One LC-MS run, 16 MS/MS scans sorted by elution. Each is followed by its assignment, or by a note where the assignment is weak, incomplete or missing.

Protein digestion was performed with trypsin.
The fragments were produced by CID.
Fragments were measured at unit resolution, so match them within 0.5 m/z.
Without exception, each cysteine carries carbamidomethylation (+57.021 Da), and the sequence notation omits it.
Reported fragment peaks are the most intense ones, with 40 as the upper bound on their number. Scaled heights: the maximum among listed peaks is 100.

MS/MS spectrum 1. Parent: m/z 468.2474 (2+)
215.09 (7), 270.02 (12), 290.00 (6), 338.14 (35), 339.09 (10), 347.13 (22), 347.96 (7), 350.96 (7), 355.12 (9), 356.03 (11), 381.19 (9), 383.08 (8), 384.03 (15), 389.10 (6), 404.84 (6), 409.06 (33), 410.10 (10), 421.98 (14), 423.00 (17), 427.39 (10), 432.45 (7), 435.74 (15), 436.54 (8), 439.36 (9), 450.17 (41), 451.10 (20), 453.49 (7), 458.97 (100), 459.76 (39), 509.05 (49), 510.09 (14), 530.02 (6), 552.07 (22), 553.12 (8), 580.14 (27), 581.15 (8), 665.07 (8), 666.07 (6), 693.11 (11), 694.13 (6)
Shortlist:
* ELLASM(+15.99)QK, 60%
* none of these, 40%
Annotation: {"215.09": "a2+", "338.14": "b3-H2O+ or y6-H2O++", "347.13": "y6++", "356.03": "b3+", "409.06": "b4-H2O+", "410.10": "b4-H2O+ isotope", "421.98": "y3+", "458.97": "precursor-H2O++", "509.05": "y4+", "510.09": "y4+ isotope", "580.14": "y5+", "581.15": "y5+ isotope", "693.11": "y6+", "694.13": "y6+ isotope"}

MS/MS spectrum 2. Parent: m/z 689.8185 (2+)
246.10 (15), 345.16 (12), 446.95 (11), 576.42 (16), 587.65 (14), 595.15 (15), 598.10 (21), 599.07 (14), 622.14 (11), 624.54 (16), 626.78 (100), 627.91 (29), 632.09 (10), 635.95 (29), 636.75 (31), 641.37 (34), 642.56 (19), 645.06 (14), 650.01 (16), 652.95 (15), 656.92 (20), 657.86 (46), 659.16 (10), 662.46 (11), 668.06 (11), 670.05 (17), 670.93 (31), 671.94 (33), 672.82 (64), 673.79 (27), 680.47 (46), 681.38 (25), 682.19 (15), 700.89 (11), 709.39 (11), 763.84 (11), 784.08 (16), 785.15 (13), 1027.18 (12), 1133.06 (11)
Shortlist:
* GM(+15.99)M(+15.99)NEGEGPVVVK, 25%
* none of these, 75%
Annotation: {"246.10": "y2+", "345.16": "y3+", "587.65": "y11++", "595.15": "b5+", "598.10": "y6+", "680.47": "precursor-H2O++", "784.08": "y8+", "1027.18": "y10+"}

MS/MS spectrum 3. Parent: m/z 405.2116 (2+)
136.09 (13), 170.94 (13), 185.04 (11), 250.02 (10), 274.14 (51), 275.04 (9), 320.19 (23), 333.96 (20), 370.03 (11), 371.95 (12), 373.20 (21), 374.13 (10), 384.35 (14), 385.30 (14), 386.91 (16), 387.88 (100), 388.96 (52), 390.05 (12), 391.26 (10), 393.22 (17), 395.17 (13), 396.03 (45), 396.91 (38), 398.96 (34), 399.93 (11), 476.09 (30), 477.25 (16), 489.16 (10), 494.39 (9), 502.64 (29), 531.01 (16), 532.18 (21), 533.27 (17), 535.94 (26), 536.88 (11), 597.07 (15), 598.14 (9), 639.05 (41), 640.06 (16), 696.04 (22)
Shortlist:
* LGYSDVR, 75%
* none of these, 25%
Annotation: {"170.94": "b2+", "274.14": "y2+", "320.19": "y5++", "333.96": "b3+", "371.95": "y3-NH3+", "396.03": "precursor-H2O++", "476.09": "y4+", "535.94": "b5+", "536.88": "b5+ isotope", "639.05": "y5+", "640.06": "y5+ isotope", "696.04": "y6+"}

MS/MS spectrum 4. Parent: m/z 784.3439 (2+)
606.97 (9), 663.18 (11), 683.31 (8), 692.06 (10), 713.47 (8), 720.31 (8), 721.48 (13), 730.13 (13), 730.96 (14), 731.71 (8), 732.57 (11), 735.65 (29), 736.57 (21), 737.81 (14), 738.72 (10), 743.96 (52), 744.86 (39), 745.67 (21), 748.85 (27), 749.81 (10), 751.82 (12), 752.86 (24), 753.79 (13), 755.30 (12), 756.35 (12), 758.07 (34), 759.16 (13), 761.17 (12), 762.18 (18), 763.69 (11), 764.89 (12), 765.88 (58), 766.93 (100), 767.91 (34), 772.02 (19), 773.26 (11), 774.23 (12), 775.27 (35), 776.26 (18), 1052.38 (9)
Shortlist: none found

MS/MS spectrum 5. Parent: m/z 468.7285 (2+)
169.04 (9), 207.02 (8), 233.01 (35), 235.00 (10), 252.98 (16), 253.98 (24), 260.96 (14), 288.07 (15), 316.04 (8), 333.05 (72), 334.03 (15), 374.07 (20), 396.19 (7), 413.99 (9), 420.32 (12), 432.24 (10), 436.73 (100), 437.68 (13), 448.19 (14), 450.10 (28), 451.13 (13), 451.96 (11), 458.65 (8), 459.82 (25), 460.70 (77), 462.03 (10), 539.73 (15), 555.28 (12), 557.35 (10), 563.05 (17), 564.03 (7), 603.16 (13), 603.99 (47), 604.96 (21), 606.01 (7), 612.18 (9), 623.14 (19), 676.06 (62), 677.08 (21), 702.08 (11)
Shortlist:
* M(+15.99)ILDDWK, 60%
* none of these, 40%
Annotation: {"233.01": "a2+", "260.96": "b2+", "316.04": "y2-NH3+", "333.05": "y2+", "374.07": "b3+", "448.19": "y3+", "459.82": "precursor-H2O++", "460.70": "precursor-NH3++", "563.05": "y4+", "564.03": "y4+ isotope", "603.99": "b5+", "604.96": "b5+ isotope", "676.06": "y5+", "677.08": "y5+ isotope"}

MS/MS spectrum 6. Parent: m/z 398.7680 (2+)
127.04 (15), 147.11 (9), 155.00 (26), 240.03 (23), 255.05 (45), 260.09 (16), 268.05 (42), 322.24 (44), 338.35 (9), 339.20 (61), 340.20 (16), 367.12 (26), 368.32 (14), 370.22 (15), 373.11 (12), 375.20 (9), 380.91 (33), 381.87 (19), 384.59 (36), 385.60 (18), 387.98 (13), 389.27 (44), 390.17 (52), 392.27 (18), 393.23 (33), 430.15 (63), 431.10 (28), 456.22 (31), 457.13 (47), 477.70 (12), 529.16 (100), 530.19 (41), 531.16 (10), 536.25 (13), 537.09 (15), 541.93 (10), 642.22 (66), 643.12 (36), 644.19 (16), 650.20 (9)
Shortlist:
* GPIVGILK, 95%
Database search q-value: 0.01
Annotation: {"127.04": "a2+", "147.11": "y1+", "155.00": "b2+", "240.03": "a3+", "260.09": "y2+", "268.05": "b3+", "367.12": "b4+", "370.22": "y7++", "373.11": "y3+", "430.15": "y4+", "529.16": "y5+", "530.19": "y5+ isotope", "537.09": "b6+", "642.22": "y6+", "643.12": "y6+ isotope", "650.20": "b7+"}

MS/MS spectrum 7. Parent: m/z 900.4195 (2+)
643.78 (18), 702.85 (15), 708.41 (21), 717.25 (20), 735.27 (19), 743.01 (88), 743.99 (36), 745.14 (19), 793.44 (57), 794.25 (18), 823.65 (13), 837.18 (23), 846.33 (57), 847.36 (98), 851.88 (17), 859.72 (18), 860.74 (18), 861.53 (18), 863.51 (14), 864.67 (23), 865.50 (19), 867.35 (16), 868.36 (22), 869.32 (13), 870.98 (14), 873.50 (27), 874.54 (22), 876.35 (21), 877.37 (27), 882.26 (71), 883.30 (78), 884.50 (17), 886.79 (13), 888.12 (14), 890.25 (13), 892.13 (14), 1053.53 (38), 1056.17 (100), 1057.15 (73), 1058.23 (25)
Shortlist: none found

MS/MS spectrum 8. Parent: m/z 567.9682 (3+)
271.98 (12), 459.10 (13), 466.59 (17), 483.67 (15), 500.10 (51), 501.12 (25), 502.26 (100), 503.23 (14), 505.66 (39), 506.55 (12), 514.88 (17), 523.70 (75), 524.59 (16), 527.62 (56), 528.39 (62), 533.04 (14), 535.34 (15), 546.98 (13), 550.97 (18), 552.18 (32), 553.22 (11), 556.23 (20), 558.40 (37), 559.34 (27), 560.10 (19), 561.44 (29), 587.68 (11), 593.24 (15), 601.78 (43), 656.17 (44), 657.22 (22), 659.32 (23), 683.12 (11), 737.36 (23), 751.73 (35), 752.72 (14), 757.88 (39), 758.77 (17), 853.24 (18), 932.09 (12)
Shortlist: no reliable match

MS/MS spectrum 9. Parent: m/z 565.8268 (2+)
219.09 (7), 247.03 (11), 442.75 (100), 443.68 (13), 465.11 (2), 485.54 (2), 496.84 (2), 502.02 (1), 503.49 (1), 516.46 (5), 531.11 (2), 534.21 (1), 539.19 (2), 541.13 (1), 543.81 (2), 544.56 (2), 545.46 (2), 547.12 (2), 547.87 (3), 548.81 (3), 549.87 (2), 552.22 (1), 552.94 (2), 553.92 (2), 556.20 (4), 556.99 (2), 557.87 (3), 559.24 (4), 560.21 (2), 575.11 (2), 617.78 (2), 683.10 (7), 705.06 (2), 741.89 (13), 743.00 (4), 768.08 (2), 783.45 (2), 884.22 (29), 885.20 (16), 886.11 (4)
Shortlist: not identified

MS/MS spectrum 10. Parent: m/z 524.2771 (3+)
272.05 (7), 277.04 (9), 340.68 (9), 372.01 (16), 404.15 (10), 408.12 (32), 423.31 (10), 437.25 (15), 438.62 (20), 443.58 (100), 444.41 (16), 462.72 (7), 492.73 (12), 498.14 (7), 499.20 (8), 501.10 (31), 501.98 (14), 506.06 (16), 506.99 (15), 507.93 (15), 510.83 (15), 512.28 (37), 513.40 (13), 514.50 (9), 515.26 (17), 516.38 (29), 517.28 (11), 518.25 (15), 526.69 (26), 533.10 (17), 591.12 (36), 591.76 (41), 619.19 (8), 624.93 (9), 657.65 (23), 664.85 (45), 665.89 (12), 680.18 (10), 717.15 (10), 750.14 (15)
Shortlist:
* ELFEKPFFESVAK, 95%
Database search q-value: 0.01
Annotation: {"340.68": "y6++", "404.15": "y4+", "443.58": "y11+++", "462.72": "y8++", "515.26": "y5-H2O+", "526.69": "y9++", "533.10": "y5+", "591.76": "y10++", "664.85": "y11++", "680.18": "y6+"}

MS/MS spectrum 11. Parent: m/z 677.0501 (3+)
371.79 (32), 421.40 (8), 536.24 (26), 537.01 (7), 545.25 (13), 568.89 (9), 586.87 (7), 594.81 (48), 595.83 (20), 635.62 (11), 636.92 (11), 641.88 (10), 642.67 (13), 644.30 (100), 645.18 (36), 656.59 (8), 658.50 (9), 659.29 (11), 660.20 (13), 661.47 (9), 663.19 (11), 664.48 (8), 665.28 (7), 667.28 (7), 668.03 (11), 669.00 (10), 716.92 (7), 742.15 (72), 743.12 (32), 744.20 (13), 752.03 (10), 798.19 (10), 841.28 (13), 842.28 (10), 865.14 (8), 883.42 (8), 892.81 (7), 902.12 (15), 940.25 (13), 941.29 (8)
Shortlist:
* IITSDPYVTVVVPQATVAR, 90%
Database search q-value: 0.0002
Annotation: {"371.79": "y7++", "536.24": "b10-H2O++", "545.25": "b10++", "594.81": "b11++", "644.30": "b12++", "742.15": "y7+", "743.12": "y7+ isotope", "841.28": "y8+", "883.42": "b17-H2O++", "902.12": "y17++", "940.25": "y9+", "941.29": "y9+ isotope"}

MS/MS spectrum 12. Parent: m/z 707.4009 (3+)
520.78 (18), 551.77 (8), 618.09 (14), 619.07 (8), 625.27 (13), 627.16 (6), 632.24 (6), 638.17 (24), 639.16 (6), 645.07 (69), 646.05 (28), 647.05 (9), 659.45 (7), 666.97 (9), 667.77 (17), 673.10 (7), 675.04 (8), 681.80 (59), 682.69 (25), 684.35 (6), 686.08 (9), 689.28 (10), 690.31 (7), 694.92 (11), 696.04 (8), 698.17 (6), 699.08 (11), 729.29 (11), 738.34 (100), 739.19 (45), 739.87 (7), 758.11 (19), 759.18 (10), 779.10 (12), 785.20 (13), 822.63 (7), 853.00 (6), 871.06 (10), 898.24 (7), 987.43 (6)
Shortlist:
* VDRPVSTAIYFLLPAGSVSK, 60%
* none of these, 40%
Annotation: {"551.77": "b10++", "625.27": "b11++", "627.16": "y7-H2O+", "645.07": "y7+", "646.05": "y7+ isotope", "681.80": "b12++", "729.29": "b13-H2O++", "738.34": "b13++", "758.11": "y8+", "759.18": "y8+ isotope", "871.06": "y9+", "987.43": "b19++"}

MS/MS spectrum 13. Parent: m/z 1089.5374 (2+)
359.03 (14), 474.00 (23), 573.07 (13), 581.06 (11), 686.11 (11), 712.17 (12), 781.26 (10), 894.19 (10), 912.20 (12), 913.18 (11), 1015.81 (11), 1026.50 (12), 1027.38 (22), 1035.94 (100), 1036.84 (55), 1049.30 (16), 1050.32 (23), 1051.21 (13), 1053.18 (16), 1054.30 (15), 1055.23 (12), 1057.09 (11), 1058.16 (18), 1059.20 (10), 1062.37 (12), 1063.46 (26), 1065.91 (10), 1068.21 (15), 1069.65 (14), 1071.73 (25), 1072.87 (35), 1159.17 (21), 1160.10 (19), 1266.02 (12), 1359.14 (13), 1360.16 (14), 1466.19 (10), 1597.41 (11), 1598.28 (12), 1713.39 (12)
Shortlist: unknown

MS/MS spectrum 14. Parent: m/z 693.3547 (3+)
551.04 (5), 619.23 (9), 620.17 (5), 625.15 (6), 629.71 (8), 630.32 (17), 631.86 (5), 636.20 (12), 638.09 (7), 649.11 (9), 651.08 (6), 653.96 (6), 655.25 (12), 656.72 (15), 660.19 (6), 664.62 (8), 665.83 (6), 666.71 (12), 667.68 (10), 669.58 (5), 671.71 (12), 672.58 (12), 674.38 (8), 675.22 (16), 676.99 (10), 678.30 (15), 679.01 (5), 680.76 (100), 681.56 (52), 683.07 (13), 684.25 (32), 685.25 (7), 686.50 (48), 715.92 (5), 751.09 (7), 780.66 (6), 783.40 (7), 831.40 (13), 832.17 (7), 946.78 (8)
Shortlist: no reliable match

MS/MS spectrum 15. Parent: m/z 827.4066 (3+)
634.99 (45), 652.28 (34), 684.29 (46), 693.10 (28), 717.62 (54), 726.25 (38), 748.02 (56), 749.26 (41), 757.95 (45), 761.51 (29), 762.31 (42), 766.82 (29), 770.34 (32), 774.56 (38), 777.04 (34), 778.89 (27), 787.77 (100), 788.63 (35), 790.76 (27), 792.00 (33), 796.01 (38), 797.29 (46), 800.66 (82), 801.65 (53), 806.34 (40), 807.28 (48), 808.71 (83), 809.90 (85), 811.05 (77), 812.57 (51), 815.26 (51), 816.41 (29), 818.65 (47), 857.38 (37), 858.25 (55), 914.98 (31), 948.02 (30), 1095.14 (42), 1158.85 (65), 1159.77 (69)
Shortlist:
* GTPM(+15.99)RPGPIDAYLFSLIDEDEK, 25%
* none of these, 75%
Annotation: {"634.99": "y5+", "693.10": "b13++", "748.02": "y6+", "766.82": "b14++", "778.89": "y13++", "948.02": "y8+", "1095.14": "y9+"}

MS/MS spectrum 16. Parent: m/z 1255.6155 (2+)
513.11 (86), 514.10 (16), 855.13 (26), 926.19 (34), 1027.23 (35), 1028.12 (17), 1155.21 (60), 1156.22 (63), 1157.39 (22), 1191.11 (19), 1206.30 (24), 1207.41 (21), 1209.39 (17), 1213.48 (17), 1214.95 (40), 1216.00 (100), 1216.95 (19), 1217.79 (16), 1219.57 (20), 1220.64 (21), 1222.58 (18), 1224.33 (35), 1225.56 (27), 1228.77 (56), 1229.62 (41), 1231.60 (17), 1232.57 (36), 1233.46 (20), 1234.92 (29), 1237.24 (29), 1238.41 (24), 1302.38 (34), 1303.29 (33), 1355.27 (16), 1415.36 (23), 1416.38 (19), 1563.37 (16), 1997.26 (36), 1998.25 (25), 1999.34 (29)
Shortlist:
* EEIGEENFFLFGATADQVPQLR, 90%
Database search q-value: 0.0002
Annotation: {"513.11": "y4+", "514.10": "y4+ isotope", "855.13": "y7+", "926.19": "y8+", "1027.23": "y9+", "1028.12": "y9+ isotope", "1155.21": "y11+", "1191.11": "b10-NH3+ or y21++", "1302.38": "y12+", "1303.29": "y12+ isotope", "1355.27": "b11+", "1415.36": "y13+", "1416.38": "y13+ isotope"}